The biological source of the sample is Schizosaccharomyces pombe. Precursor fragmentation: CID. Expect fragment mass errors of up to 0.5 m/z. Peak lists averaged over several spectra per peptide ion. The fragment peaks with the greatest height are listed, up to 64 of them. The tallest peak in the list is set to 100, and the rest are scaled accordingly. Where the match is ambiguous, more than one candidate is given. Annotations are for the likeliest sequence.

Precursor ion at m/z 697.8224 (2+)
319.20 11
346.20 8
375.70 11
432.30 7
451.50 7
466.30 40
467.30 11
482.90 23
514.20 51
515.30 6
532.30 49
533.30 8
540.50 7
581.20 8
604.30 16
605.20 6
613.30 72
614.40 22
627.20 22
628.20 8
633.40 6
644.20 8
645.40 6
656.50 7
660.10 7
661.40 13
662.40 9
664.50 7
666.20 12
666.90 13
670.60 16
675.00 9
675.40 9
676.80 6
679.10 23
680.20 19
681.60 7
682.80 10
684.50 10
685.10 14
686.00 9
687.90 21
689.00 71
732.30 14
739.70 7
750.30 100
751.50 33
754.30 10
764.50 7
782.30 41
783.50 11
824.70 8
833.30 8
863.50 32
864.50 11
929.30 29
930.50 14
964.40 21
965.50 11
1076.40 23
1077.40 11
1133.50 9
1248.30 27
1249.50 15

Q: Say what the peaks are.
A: 319.20 [y3], 375.70 [y6^2], 432.30 [y7^2], 466.30 [y4], 467.30 [y4 13C], 482.90 [y8^2], 514.20 [b5-H2O], 515.30 [b5-H2O 13C], 532.30 [b5], 533.30 [b5 13C], 540.50 [y9^2], 613.30 [y5], 614.40 [y5 13C], 627.20 [b6-H2O], 628.20 [b6-H2O 13C], 633.40 [y11-H2O^2], 689.00 [precursor-H2O^2], 732.30 [y6-H2O], 750.30 [y6], 782.30 [b7], 863.50 [y7], 864.50 [y7 13C], 929.30 [b8], 964.40 [y8], 965.50 [y8 13C], 1076.40 [b9], 1077.40 [b9 13C], 1133.50 [b10], 1248.30 [b11], 1249.50 [b11 13C]

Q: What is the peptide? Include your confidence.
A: E[Glu->pyro-Glu]GFDTIHFFGDK (confidence 99%)

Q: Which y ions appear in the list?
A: y3, y4, y5, y6, y7, y8 and y9.

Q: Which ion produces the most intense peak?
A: m/z 750.30 is labelled y6, which refers to the last 6 residues (HFFGDK), charge 1+.

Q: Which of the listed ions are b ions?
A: b5, b7, b8, b9, b10 and b11.